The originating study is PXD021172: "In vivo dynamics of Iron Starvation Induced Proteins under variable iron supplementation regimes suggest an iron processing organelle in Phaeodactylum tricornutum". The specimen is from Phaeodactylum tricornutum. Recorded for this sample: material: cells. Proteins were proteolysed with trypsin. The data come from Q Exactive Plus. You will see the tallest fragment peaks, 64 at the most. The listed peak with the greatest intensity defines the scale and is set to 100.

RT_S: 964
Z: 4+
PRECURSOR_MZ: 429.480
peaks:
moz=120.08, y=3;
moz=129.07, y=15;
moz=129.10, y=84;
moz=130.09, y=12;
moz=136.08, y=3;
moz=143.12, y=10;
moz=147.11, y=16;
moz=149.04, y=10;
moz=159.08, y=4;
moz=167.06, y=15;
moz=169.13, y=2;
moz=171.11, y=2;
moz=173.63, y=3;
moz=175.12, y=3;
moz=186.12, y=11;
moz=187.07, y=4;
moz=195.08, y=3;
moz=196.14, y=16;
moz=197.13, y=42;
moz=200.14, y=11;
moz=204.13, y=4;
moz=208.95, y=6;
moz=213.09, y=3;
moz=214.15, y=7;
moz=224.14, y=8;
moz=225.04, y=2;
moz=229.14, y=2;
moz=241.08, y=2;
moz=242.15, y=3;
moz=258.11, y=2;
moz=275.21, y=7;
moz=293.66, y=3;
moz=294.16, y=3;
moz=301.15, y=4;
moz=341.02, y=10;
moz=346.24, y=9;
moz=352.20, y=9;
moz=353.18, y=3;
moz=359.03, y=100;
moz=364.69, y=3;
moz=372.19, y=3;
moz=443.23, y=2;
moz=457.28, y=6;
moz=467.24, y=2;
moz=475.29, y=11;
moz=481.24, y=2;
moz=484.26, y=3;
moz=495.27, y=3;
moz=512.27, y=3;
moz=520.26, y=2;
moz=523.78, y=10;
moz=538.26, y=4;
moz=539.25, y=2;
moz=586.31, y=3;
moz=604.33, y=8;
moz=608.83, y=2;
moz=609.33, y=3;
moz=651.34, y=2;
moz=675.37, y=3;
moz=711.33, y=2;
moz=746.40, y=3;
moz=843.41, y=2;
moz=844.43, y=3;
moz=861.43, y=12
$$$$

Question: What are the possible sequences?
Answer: QIQEGLGKDAAEEAKK
Match confidence: confident, 99%

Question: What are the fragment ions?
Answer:
mz,ion
129.10,y1-H2O
130.09,y1-NH3
147.11,y1
173.63,y3^2+
214.15,a2
224.14,b2-H2O
229.14,y4-H2O^2+
242.15,b2
258.11,DAA internal
275.21,y2
293.66,y5-H2O^2+
301.15,GKD internal
346.24,y3
352.20,b3-H2O
353.18,b3-NH3
372.19,GKDA internal
457.28,y4-H2O
475.29,y4
481.24,b4-H2O
495.27,y9^2+
523.78,y10^2+
538.26,b5-H2O
586.31,y5-H2O
604.33,y5
608.83,y12^2+
609.33,y12^2+ M+1
651.34,b6-H2O
675.37,y6
746.40,y7
861.43,y8

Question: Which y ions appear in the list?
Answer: y1, y2, y3, y4, y5, y6, y7, y8, y9, y10 and y12.

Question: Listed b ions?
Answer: b2.